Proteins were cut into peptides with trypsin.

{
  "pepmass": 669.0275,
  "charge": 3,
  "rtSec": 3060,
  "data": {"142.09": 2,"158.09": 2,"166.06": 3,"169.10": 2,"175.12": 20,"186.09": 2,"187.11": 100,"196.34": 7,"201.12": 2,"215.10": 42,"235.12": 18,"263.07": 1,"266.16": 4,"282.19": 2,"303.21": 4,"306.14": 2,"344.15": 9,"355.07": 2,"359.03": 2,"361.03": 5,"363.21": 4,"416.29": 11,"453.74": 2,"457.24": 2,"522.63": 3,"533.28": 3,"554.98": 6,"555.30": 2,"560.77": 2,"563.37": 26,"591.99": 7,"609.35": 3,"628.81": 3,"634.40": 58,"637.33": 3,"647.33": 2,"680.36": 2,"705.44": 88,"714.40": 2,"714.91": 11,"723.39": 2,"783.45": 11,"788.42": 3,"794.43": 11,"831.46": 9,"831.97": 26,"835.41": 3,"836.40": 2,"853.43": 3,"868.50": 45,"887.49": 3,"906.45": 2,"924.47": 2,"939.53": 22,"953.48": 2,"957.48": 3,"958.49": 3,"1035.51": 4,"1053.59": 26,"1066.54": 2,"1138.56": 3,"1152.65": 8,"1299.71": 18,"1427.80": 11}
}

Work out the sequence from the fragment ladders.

With a charge of 3+, the precursor at m/z 669.0275 amounts to 2004.061 Da as a neutral molecule.

Reading from the C-terminal end, the y series starts at water plus a proton (19.018):
y1 175.12: +156.10 = R
y2 303.21: +128.09 = K
y3 416.29: +113.08 = L/I
y4 563.37: +147.08 = F
y5 634.40: +71.03 = A
y6 705.44: +71.04 = A
y7 868.50: +163.06 = Y
y8 939.53: +71.03 = A
y9 1053.59: +114.06 = N
y10 1152.65: +99.06 = V
y11 1299.71: +147.06 = F
y12 1427.80: +128.09 = K
From the final y ion to the full peptide (MH+): 577.27 = a stretch of undetermined residues

b ions: N-terminus first, starting mass one proton (1.007):
b2 215.10: +214.09 = maybe D + V; order not shown
b3 344.15: +129.05 = E
b? 853.43: +509.28 = a stretch of undetermined residues
b? 1066.54: +213.11 = maybe G + R, or N + V; order not shown

From b 344.15, y 1427.80 and the neutral mass: 234.13 = maybe H + P; order not shown

Combined: <214.09>E<234.13>KFVNAYAAFLKR. These steps give only the mass of each gap. Leu and Ile weigh the same, so both are written L.

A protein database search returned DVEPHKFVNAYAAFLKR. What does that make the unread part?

- DV: calculated 214.095, observed 214.09
- PH: calculated 234.112, observed 234.13
Whole peptide: calculated 2004.058 Da, measured 2004.061.

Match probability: 99%
Ions assigned: 158.09 = y1-NH3, 175.12 = y1, 186.09 = int. NA, 187.11 = a2, 215.10 = b2, 235.12 = int. PH, 266.16 = int. HK, 282.19 = y4²⁺, 303.21 = y2, 306.14 = int. AYA, 344.15 = b3, 363.21 = int. PHK, 416.29 = y3, 560.77 = b10-NH3²⁺, 563.37 = y4, 609.35 = int. PHKFV, 634.40 = y5, 705.44 = y6, 714.40 = y12²⁺, 831.46 = y14²⁺, 835.41 = b7-H2O, 836.40 = b7-NH3, 853.43 = b7, 868.50 = y7, 887.49 = y15-NH3²⁺, 939.53 = y8, 1053.59 = y9, 1066.54 = b9, 1152.65 = y10, 1299.71 = y11, 1427.80 = y12